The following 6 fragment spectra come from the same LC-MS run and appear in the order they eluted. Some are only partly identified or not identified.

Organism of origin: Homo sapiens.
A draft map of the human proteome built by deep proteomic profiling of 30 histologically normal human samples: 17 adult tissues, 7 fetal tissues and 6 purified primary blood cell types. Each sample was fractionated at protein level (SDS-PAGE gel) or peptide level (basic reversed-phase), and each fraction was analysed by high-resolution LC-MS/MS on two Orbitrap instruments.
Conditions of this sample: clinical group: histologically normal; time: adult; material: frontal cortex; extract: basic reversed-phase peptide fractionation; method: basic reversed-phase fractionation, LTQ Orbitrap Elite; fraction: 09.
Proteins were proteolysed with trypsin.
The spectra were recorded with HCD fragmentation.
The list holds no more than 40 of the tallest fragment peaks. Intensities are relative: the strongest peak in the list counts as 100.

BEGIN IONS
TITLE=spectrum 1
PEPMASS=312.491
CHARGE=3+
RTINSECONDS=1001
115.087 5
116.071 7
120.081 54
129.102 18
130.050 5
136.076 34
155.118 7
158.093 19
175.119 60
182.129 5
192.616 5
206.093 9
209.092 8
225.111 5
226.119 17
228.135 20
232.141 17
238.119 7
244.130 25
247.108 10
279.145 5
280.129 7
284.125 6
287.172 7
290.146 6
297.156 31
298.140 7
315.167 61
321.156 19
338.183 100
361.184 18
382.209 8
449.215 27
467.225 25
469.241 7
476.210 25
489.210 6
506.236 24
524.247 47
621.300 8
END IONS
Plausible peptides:
1) N(+0.98)KAPGEYR | very strong, 99%
Share of listed intensity explained: 68%
Bond coverage: 6 of 7
Protein match: Syntaxin-binding protein 1 (STXBP1, P61764)
Neutral mass: 934.451 Da
Explained peaks:
- y2+, 338.18
- b3+, 315.17
- y1+, 175.12
- y4+, 524.25
- imm. Y, 136.08
- b3-H2O+, 297.16
- y3-H2O+, 449.22
- b2+, 244.13
- y3+, 467.23
- y4-H2O+, 506.24
- y1-NH3+, 158.09
- y2-NH3+, 321.16
- b2-H2O+, 226.12
- y5+, 621.30
- b5+, 469.24
- b3-NH3+, 298.14
- a3+, 287.17
- int(PGE), 284.13
- y3-H2O++, 225.11

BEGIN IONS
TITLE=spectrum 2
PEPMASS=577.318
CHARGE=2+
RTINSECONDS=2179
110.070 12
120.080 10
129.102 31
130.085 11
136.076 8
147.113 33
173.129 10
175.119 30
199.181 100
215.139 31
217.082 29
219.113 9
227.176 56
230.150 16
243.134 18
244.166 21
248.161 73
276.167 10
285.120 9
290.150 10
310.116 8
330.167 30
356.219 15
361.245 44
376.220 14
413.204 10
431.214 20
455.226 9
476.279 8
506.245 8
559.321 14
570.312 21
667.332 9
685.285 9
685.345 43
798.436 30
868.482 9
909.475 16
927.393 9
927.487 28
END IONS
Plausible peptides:
1) LLELN(+0.98)GHTQK | weak, 50%
Neutral mass: 1152.621 Da
Explained peaks:
- a2+, 199.18
- b2+, 227.18
- y1+, 147.11
- y1-H2O+, 129.10
- b3+, 356.22
- y3+, 376.22
- imm. H, 110.07
- y1-NH3+, 130.09
- y8-H2O++, 455.23
- int(N(+0.98)GH), 310.12

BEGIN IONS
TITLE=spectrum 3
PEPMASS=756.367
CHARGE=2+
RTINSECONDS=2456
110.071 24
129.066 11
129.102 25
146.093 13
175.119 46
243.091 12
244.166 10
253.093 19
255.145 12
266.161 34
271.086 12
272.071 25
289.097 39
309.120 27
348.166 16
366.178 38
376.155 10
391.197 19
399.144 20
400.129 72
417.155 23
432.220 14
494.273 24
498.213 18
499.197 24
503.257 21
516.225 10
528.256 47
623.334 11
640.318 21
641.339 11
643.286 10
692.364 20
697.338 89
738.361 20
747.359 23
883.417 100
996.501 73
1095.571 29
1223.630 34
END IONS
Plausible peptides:
1) QC(+57.02)QVLWGHAAADR | very strong, 99%
Share of listed intensity explained: 65%
Bond coverage: 9 of 12
Protein match: Disintegrin and metalloproteinase domain-containing protein 11 (ADAM11, O75078)
Neutral mass: 1510.719 Da
Explained peaks:
- y8+, 883.42
- y7+, 697.34
- y9+, 996.50
- b3-NH3+, 400.13
- y1+, 175.12
- b2+, 289.10
- y11+, 1223.63
- y10+, 1095.57
- b2-NH3+, 272.07
- b4-NH3+, 499.20
- imm. H, 110.07
- b3+, 417.16
- precursor-H2O++, 747.36
- y5+, 503.26
- y6+, 640.32
- b3-H2O+, 399.14
- b4-H2O+, 498.21
- y4+, 432.22
- b2-H2O+, 271.09
- b4+, 516.23

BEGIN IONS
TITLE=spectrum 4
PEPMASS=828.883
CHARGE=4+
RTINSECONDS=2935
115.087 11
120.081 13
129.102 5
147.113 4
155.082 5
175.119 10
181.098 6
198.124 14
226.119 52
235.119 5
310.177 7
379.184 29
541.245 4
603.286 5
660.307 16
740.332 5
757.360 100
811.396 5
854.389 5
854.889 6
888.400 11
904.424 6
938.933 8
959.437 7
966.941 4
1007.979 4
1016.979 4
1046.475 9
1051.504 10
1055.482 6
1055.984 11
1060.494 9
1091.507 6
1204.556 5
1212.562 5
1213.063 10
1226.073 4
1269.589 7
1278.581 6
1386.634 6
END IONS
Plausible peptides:
1) PQPSMPHSSPQNRPNYN(+0.98)VSFSAMPGGQNER | very weak, 25%
2) PQPSMPHSSPQNRPN(+0.98)YNVSFSAMPGGQNER | very weak, 25%
3) PQPSMPHSSPQN(+0.98)RPNYNVSFSAMPGGQNER | very weak, 20%
4) PQPSMPHSSPQ(+0.98)NRPNYNVSFSAMPGGQNER | very weak, 10%
These differ only in where the modification sits.
Protein match: Auxilin (DNAJC6, O75061)
Neutral mass: 3311.503 Da
Explained peaks (top candidate):
- y7+, 757.36
- b2+, 226.12
- y7++, 379.18
- y6+, 660.31
- a2+, 198.12
- imm. F, 120.08
- y8+, 888.40
- b22++, 1213.06
- y1+, 175.12
- b10+, 1046.48
- b19++, 1060.49
- y9+, 959.44
- y25++, 1386.63
- b23++, 1278.58
- y5+, 603.29
- int(PG), 155.08
- int(PH), 235.12
- y7-NH3+, 740.33
- b18++, 1016.98
- b5+, 541.25

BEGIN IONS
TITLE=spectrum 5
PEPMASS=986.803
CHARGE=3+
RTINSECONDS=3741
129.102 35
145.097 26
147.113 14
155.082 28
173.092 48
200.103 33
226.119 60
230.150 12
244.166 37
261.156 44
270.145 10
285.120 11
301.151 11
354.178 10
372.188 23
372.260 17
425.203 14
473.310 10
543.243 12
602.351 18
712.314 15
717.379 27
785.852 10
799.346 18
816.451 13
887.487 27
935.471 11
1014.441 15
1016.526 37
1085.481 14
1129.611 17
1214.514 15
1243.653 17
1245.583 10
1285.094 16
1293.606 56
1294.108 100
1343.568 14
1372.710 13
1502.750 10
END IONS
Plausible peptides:
1) ATAQPPTETGESSQAEENIEAVDETKPK with an M+1 precursor | strong, 90%
Share of listed intensity explained: 76%
Bond coverage: 13 of 27
Protein match: Neuromodulin (GAP43, P17677)
Neutral mass: 2957.387 Da (M+1 peak)
Explained peaks:
- y24++ M+1, 1294.11
- b3-H2O+, 226.12
- y24++, 1293.61
- b2+, 173.09
- y2+, 244.17
- y9+, 1016.53
- y1-H2O+, 129.10
- int(AQ), 200.10
- b2-H2O+, 155.08
- y6+, 717.38
- y8+, 887.49
- a2+, 145.10
- b4+, 372.19
- y5+, 602.35
- y11+, 1243.65
- y3+, 372.26
- y10+, 1129.61
- y24-NH3++, 1285.09
- y1+, 147.11
- int(PPTE), 425.20
- y7+, 816.45
- int(TK), 230.15
- int(TAQ), 301.15
- b4-H2O+, 354.18
- y4+, 473.31

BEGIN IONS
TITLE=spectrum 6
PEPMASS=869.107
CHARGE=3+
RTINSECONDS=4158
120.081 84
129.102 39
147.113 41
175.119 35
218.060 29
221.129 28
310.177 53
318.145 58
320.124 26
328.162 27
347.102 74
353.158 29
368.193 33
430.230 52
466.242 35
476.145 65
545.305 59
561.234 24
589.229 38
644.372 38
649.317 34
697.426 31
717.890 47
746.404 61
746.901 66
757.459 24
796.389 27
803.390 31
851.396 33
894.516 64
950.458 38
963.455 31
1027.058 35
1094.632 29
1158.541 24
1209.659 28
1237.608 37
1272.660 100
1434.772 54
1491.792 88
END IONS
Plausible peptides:
1) C(+57.02)GEELVAAGGAVGPGADTVHLVGLAER | very strong, 99%
Share of listed intensity explained: 47%
Bond coverage: 13 of 26
Protein match: Spectrin beta chain, non-erythrocytic 4 (SPTBN4, Q9H254)
Neutral mass: 2604.299 Da
Explained peaks:
- y15+, 1491.79
- b3+, 347.10
- y15++ M+1, 746.90
- b4+, 476.15
- y8+, 894.52
- y15++, 746.40
- y5+, 545.31
- y14+, 1434.77
- y14++, 717.89
- y6+, 644.37
- b5+, 589.23
- y1+, 175.12
- y10+, 1094.63
- b2+, 218.06
- y11+, 1209.66
- y7+, 757.46
- a5+, 561.23